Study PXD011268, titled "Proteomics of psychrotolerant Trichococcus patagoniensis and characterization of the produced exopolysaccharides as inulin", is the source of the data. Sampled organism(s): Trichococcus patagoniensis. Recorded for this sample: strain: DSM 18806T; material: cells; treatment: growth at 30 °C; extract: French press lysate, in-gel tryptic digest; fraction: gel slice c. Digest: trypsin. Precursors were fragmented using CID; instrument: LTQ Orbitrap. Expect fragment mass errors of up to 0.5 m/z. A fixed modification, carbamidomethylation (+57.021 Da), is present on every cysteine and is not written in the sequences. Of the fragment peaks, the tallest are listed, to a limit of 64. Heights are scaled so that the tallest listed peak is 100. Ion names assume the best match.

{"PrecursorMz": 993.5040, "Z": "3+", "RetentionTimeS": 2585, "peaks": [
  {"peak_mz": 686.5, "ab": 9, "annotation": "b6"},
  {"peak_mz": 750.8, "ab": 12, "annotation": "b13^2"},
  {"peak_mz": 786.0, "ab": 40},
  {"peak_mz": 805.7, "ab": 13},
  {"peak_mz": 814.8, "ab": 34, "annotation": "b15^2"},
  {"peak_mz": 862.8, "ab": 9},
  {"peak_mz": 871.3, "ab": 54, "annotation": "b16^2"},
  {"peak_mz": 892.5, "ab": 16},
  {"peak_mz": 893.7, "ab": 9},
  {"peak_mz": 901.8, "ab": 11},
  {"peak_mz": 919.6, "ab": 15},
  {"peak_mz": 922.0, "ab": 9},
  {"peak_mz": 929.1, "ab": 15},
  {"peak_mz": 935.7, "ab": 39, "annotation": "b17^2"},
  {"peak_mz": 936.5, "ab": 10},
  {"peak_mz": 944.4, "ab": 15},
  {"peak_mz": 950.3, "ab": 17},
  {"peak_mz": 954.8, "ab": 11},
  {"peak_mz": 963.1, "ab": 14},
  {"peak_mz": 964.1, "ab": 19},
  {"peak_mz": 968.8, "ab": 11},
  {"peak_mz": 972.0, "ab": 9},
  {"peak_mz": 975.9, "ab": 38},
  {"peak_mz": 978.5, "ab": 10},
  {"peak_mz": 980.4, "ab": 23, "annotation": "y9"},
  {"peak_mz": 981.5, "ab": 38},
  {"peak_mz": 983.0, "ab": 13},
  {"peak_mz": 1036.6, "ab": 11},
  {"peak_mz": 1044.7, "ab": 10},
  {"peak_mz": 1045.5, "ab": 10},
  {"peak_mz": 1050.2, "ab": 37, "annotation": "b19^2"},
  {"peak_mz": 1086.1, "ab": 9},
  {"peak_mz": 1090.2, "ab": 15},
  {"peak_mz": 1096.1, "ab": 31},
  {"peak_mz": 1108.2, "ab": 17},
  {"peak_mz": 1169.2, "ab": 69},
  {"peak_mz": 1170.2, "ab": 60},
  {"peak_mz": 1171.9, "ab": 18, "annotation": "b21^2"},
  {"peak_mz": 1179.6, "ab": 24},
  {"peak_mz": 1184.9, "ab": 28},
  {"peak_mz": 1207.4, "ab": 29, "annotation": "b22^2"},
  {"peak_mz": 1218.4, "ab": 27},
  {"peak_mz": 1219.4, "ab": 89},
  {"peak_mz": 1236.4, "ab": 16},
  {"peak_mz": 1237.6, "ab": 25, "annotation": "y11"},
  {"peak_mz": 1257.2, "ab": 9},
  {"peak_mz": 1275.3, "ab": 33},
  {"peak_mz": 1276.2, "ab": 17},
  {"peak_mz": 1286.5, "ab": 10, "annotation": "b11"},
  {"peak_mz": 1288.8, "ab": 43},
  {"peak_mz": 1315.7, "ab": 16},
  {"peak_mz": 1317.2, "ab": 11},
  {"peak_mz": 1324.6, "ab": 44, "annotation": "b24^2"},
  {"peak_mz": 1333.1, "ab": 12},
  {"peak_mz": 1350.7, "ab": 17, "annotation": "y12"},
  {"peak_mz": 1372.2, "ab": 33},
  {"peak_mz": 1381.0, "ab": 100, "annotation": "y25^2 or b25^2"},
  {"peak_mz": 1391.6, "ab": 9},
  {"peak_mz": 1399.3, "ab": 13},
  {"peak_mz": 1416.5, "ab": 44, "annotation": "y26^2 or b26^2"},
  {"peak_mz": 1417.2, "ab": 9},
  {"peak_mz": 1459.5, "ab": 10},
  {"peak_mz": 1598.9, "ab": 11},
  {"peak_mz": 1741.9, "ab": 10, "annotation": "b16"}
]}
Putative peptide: M[+15.9949]AEQPIREDSLLTGALEQTNEAYALAK
Match confidence: 0.99
Could also be: nothing close
Mods: oxidation on M1
Chemical formula: C127H208N34O46S
Share of listed intensity explained: 34%
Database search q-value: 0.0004
From protein: GDP-L-fucose synthase (fcl, A0A2T5IQ35)
Measured neutral mass: 2977.490 Da